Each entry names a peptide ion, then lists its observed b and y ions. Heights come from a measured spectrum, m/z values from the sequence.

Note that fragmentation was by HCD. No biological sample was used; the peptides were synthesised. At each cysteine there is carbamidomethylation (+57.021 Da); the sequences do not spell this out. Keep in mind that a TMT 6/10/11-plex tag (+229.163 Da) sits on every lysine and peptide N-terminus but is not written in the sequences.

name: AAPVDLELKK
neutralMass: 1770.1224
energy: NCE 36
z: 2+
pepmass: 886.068
mz: [301.207, 372.244, 376.276, 544.876, 683.393, 698.434, 700.450, 733.534, 735.968, 846.618, 975.660, 1038.603, 1088.744, 1203.771, 1399.892, 1470.930]
intensity: [98, 100, 33, 33, 64, 13, 61, 13, 36, 13, 9, 7, 64, 10, 88, 25]
annotation: ["b1+", "b2+", "y1+", "y5++", "b5+", "b9++", "y8++", "y2+", "y9++", "y3+", "y4+", "b8+", "y5+", "y6+", "y8+", "y9+"]

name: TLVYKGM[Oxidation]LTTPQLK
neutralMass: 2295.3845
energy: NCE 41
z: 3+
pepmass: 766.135
mz: [331.218, 357.739, 376.276, 408.263, 444.302, 489.360, 532.349, 543.370, 560.860, 617.418, 634.378, 690.920, 706.434, 714.471, 741.444, 791.968, 815.519, 916.567, 1029.651, 1063.692, 1120.713]
intensity: [42, 7, 63, 2, 53, 42, 17, 52, 23, 13, 6, 2, 19, 100, 2, 2, 24, 10, 7, 4, 2]
annotation: ["b1+", "y4++", "y1+", "y5++", "b2+", "y2+", "b5++", "b3+", "b6++", "y3+", "b7++", "b8++", "b4+", "y4+", "b9++", "b10++", "y5+", "y6+", "y7+", "b5+", "b6+"]

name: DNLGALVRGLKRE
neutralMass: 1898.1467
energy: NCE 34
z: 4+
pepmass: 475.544
mz: [345.197, 400.598, 416.266, 443.284, 459.240, 480.979, 494.317, 518.993, 532.671, 534.822, 543.851, 572.324, 600.393, 629.346, 635.911, 664.422, 700.383, 720.964, 777.986, 813.467]
intensity: [6, 2, 5, 100, 37, 2, 2, 11, 3, 2, 1, 2, 3, 9, 1, 6, 9, 1, 1, 2]
annotation: ["b1+", "y8+++", "y5++", "y10+++", "b2+", "y11+++", "y6++", "y12+++", "b11+++", "b8++", "y7++", "b3+", "y8++", "b4+", "y9++", "y10++", "b5+", "y11++", "y12++", "b6+"]

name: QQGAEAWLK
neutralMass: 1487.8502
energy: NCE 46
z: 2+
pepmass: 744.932
mz: [358.229, 376.276, 486.287, 489.360, 543.309, 614.346, 675.439, 743.389, 746.476, 814.426, 875.519, 1000.505, 1003.577, 1131.636]
intensity: [100, 75, 40, 42, 47, 51, 16, 81, 12, 35, 2, 4, 3, 2]
annotation: ["b1+", "y1+", "b2+", "y2+", "b3+", "b4+", "y3+", "b5+", "y4+", "b6+", "y5+", "b7+", "y7+", "y8+"]

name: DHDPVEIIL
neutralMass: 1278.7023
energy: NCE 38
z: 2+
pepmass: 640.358
mz: [245.186, 345.197, 347.672, 397.206, 461.727, 482.256, 487.313, 518.269, 586.381, 597.283, 694.336, 793.404, 922.447, 1035.531]
intensity: [9, 4, 47, 45, 100, 9, 4, 4, 1, 70, 7, 8, 31, 5]
annotation: ["y2+", "b1+", "b4++", "b5++", "b6++", "b2+", "y4+", "b7++", "y5+", "b3+", "b4+", "b5+", "b6+", "b7+"]

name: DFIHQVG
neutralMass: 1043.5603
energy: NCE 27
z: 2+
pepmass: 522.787
mz: [303.166, 345.197, 371.708, 435.737, 440.225, 485.271, 492.266, 605.350, 742.409]
intensity: [5, 1, 20, 100, 3, 30, 3, 12, 15]
annotation: ["y3+", "b1+", "b4++", "b5++", "y4+", "b6++", "b2+", "b3+", "b4+"]

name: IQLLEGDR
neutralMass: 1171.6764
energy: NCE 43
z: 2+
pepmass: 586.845
mz: [175.119, 290.146, 343.254, 347.167, 471.313, 476.210, 584.397, 589.294, 697.481, 702.378, 826.524, 830.437, 883.545]
intensity: [100, 4, 38, 45, 69, 7, 47, 9, 16, 8, 7, 13, 2]
annotation: ["y1+", "y2+", "b1+", "y3+", "b2+", "y4+", "b3+", "y5+", "b4+", "y6+", "b5+", "y7+", "b6+"]

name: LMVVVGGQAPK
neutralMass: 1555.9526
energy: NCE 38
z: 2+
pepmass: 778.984
mz: [343.254, 376.276, 473.328, 474.295, 544.366, 573.363, 672.432, 729.446, 771.500, 786.467, 828.521, 885.543, 984.604, 1013.602, 1083.672, 1084.639, 1214.713]
intensity: [51, 19, 100, 59, 18, 53, 41, 7, 15, 20, 5, 17, 8, 8, 4, 7, 3]
annotation: ["b1+", "y1+", "y2+", "b2+", "y3+", "b3+", "b4+", "y5+", "b5+", "y6+", "b6+", "b7+", "y8+", "b8+", "y9+", "b9+", "y10+"]

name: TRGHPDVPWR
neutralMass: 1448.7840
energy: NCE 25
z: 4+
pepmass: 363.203
mz: [175.119, 227.805, 229.629, 272.674, 298.498, 331.521, 341.203, 361.198, 385.203, 389.730, 447.243, 458.251, 496.777, 544.340, 557.319, 672.346]
intensity: [11, 2, 20, 3, 63, 1, 54, 16, 9, 2, 100, 67, 9, 3, 10, 9]
annotation: ["y1+", "b4+++", "y3++", "b3++", "b6+++", "b7+++", "b4++", "y2+", "y6++", "b5++", "b6++", "y3+", "b7++", "b3+", "y4+", "y5+"]

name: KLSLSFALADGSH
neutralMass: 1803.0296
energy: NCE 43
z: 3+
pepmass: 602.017
mz: [156.077, 243.109, 294.218, 300.130, 350.760, 394.276, 415.157, 450.818, 486.194, 494.334, 567.868, 587.428, 599.278, 603.387, 659.929, 700.512, 752.961, 787.544, 900.628, 987.660, 1134.729, 1205.766]
intensity: [100, 12, 7, 11, 6, 21, 5, 16, 4, 59, 42, 6, 1, 44, 6, 2, 2, 3, 2, 4, 2, 2]
annotation: ["y1+", "y2+", "b1++", "y3+", "b2++", "b3++", "y4+", "b4++", "y5+", "b5++", "b6++", "b1+", "y6+", "b7++", "b8++", "b2+", "b10++", "b3+", "b4+", "b5+", "b6+", "b7+"]

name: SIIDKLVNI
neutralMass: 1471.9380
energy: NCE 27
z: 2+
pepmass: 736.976
mz: [246.145, 317.202, 430.286, 508.331, 543.370, 564.873, 614.407, 658.397, 671.429, 815.555, 930.582, 1015.655, 1043.666, 1156.750, 1227.808]
intensity: [4, 8, 10, 12, 8, 33, 100, 46, 56, 33, 6, 2, 8, 4, 2]
annotation: ["y2+", "b1+", "b2+", "b5++", "b3+", "b6++", "b7++", "b4+", "b8++", "y5+", "y6+", "b5+", "y7+", "y8+", "b7+"]

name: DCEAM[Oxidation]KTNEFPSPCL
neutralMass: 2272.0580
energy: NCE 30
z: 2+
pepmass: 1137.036
mz: [292.133, 345.197, 389.185, 476.217, 505.228, 573.270, 634.270, 655.828, 705.307, 712.849, 720.339, 777.371, 850.905, 852.343, 899.431, 942.947, 1071.489, 1310.648, 1421.730, 1553.734, 1700.802, 1884.887]
intensity: [13, 14, 100, 8, 3, 49, 9, 3, 7, 6, 14, 40, 67, 3, 10, 46, 11, 3, 2, 8, 13, 3]
annotation: ["y2+", "b1+", "y3+", "y4+", "b2+", "y5+", "b3+", "b7++", "b4+", "b8++", "y6+", "b9++", "b10++", "b5+", "b11++", "b12++", "b14++", "b7+", "y10+", "b9+", "b10+", "b12+"]

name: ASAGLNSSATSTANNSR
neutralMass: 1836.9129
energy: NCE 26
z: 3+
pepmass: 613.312
mz: [175.119, 262.151, 425.704, 490.237, 516.298, 561.274, 629.382, 662.322, 743.425, 749.354, 830.457, 850.401, 917.489, 921.438, 988.526, 1008.470, 1089.574, 1095.503]
intensity: [10, 18, 9, 25, 44, 46, 73, 53, 34, 85, 18, 100, 16, 46, 17, 17, 11, 9]
annotation: ["y1+", "y2+", "y8++", "y4+", "b4+", "y5+", "b5+", "y6+", "b6+", "y7+", "b7+", "y8+", "b8+", "y9+", "b9+", "y10+", "b10+", "y11+"]